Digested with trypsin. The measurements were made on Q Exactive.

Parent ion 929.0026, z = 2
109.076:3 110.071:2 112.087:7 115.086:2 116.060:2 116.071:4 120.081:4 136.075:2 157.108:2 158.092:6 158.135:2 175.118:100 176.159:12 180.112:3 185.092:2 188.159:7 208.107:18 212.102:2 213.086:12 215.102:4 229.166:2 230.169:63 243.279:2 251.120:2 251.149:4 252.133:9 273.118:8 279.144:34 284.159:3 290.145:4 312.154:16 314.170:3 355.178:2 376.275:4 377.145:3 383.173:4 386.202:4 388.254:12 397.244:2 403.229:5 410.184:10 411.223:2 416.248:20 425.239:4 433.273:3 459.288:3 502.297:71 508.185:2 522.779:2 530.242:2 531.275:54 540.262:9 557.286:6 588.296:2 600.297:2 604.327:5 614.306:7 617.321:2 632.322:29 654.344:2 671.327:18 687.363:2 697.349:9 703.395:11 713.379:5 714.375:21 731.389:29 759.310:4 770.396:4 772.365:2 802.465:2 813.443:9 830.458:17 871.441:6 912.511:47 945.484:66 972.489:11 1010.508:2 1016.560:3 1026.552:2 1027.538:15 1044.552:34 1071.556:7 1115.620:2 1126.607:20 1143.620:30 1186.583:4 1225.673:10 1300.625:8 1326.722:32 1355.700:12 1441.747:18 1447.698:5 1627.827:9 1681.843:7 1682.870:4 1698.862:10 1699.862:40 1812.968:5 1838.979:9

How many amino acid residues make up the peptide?
The peptide has 14 residues.

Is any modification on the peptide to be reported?
Yes, the peptide has a TMT 6/10/11-plex tag on the N-terminus.

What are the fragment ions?
175.118: y(1), 290.145: y(2), 403.229: y(3), 502.297: y(4), 617.321: y(5), 714.375: y(6), 813.443: y(7), 912.511: y(8), 1027.538: y(9), 1126.607: y(10), 1225.673: y(11), 1326.722: y(12), 1441.747: y(13), 416.248: b(1), 531.275: b(2), 632.322: b(3), 731.389: b(4), 830.458: b(5), 945.484: b(6), 1044.552: b(7), 1143.620: b(8), 1355.700: b(10), 1682.870: b(13), 157.108: y(1)-18, 158.092: y(1)-17, 273.118: y(2)-17, 386.202: y(3)-17, 600.297: y(5)-17, 697.349: y(6)-17, 1010.508: y(9)-17, 614.306: b(3)-18, 713.379: b(4)-18, 388.254: a(1), 604.327: a(3), 703.395: a(4), 802.465: a(5), 1016.560: a(7), 1115.620: a(8), 185.092: PD-28 internal, 213.086: PD internal, 215.102: VD internal, 312.154: VPD internal, 314.170: VVD internal, 411.223: DVVP internal, 425.239: PDVI internal, 540.262: PDVID internal, 112.087: imm(R-17), 230.169: cleaved tag

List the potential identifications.
(+229.16)-WDTVVDVVPDVIDR
Reliability: 0.99
Alternative assignments: n/a